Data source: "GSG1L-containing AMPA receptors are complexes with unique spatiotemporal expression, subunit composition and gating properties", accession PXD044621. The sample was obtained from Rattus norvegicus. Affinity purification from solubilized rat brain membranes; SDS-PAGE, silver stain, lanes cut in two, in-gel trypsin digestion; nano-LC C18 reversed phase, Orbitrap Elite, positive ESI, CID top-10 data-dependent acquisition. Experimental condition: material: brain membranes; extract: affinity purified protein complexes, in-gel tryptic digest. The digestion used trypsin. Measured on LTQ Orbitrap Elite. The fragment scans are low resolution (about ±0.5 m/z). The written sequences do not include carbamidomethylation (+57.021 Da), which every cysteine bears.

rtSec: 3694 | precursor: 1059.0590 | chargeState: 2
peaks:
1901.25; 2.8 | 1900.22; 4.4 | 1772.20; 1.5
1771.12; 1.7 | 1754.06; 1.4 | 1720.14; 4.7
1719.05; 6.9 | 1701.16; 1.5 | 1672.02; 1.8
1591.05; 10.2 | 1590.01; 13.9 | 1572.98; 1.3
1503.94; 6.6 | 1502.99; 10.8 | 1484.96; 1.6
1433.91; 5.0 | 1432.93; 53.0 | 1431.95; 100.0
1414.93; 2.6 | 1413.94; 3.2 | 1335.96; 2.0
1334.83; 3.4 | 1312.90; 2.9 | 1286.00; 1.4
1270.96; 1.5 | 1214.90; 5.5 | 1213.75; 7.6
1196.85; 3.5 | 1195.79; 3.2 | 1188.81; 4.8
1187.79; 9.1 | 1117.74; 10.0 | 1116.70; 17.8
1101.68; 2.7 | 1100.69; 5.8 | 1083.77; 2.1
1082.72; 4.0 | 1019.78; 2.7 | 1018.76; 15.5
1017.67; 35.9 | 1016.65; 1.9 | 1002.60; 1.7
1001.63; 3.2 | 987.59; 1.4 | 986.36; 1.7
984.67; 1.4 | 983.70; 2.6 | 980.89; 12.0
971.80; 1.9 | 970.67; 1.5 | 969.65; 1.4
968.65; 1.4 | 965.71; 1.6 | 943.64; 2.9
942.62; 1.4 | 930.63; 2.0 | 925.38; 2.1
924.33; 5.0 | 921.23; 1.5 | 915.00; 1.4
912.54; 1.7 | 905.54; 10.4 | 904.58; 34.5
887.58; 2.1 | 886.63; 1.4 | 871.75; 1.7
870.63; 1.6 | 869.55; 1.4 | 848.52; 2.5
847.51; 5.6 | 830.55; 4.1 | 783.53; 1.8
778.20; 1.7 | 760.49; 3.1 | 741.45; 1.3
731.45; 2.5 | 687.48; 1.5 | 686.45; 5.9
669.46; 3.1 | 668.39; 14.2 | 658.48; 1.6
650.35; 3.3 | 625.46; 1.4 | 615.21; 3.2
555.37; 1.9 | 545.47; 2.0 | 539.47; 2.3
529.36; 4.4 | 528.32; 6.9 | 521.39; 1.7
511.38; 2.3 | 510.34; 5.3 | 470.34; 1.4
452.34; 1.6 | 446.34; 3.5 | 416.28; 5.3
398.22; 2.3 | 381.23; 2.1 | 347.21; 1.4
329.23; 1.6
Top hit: [+27.9949]-ELKESAPFAVIGSNTVVEAK 85%
Modifications: formylation on the N-terminus
Formula: C94H153N23O32
Calculated monoisotopic mass: 2116.1052 Da
Mass error: -0.8 ppm
Bonds covered: 16 of 19
Measured neutral mass: 2116.103 Da
Stretches of unproven order: N14-T15, V17-E18, A19-K20
Labelled peaks: 1431.95 y14 | 1432.93 y14 isotope | 1017.67 y10 | 904.58 y9 | 1116.70 y11 | 1018.76 y10 isotope | 668.39 b6-H2O | 1590.01 y16 | 980.89 y19++ | 1502.99 y15 | 905.54 y9 isotope | 1591.05 y16 isotope | 1117.74 y11 isotope | 1187.79 y12 | 1213.75 b11 | 528.32 b4 | 1719.05 y17 | 1503.94 y15 isotope | 686.45 b6 | 1100.69 b10 | 847.51 y8 | 1214.90 b11 isotope | 510.34 b4-H2O | 924.33 y18++ | 1188.81 y12 isotope | 1720.14 y17 isotope | 1900.22 b18 | 830.55 y8-NH3 | 1082.72 b10-H2O | 1196.85 b11-NH3 | 446.34 y4 | 1334.83 y13 | 1001.63 b9 | 1195.79 b11-H2O | 1413.94 y14-H2O | 760.49 y7 | 1901.25 b18 isotope | 1101.68 b10 isotope | 983.70 b9-H2O | 848.52 y8 isotope | 381.23 b3-H2O | 887.58 y9-NH3 | 930.63 b8 | 545.47 y5 | 1335.96 y13 isotope | 1002.60 b9 isotope | 687.48 b6 isotope